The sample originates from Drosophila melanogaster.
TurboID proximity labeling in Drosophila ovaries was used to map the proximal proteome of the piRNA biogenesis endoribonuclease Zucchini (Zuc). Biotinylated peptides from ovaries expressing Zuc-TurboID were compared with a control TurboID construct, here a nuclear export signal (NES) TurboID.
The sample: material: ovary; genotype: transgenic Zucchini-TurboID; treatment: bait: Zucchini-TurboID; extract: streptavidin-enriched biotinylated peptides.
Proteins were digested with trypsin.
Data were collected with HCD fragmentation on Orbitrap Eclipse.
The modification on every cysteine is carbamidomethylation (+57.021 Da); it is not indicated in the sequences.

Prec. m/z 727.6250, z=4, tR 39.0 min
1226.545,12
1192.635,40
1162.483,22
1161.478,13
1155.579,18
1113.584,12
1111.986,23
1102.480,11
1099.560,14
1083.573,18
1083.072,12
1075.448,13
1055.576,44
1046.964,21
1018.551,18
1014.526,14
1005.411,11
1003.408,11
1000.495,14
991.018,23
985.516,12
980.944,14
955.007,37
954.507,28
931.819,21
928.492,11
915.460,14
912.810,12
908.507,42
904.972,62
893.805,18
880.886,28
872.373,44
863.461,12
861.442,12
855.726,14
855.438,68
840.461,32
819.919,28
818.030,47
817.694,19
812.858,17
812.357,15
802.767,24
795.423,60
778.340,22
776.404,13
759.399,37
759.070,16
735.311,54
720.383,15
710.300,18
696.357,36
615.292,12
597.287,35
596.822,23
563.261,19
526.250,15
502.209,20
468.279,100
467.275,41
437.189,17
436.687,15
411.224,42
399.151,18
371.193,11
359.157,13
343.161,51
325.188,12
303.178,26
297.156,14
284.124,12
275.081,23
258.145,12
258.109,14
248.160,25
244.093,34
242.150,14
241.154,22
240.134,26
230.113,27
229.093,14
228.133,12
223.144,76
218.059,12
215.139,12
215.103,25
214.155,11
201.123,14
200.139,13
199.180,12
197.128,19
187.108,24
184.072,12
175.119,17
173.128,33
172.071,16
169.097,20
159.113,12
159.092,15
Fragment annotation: 248.160 y2+ +TK | 411.224 y3+ +Y | 526.250 y4+ +D | 597.287 y5+ +A | 696.357 y6+ +V | 795.423 y7+ +V | 908.507 y8+ +I | 1055.576 y9+ +F | 1192.635 y10+ +H | 596.822 y10++ | 776.404 y13++ +CAK | 819.919 y14++ +S | 855.438 y15++ +A | 904.972 y16++ +V | 954.507 y17++ +V | 1018.551 y18++ +K | 1083.072 y19++ +E | 802.767 y21+++ +LQ | 840.461 y22+++ +L | 893.805 y23+++ +C | 912.810 y24+++ +G | 931.819 y25+++ +G | 172.071 b3+ +GGG | 229.093 b4+ +G | 502.209 b6+ +CL | 615.292 b7+ +L | 1000.495 b10+ +QEK | 1099.560 b11+ +V | 240.134 internal-VAS-H2O | 258.145 internal-VAS | 275.081 internal-GGC | 371.193 internal-LQE | 955.007 y17++ 13C | 1083.573 y19++ 13C
Sequence: GGGGCLLQEKVVASCAKHFIVVADYTK
Confidence: 0.99
Lower-ranked matches: n/a
Molecular formula: C128H207N35O38S2; Theoretical neutral mass: 2906.4783 Da; Mass error: -2.5 ppm; Matched intensity: 39%; Bond coverage: 22 of 26; Observed mass: 2906.471 Da
Probably mixed in: VDQLTQEMSIHNFTVSAMHGDMEQR [z=4] - 175.119 y1+ | 215.103 b2+ | 303.178 y2+ | 343.161 b3+ | 563.261 y4+ | 735.311 y6+ | 872.373 y7+ | 1003.408 y8+ | 1161.478 y10+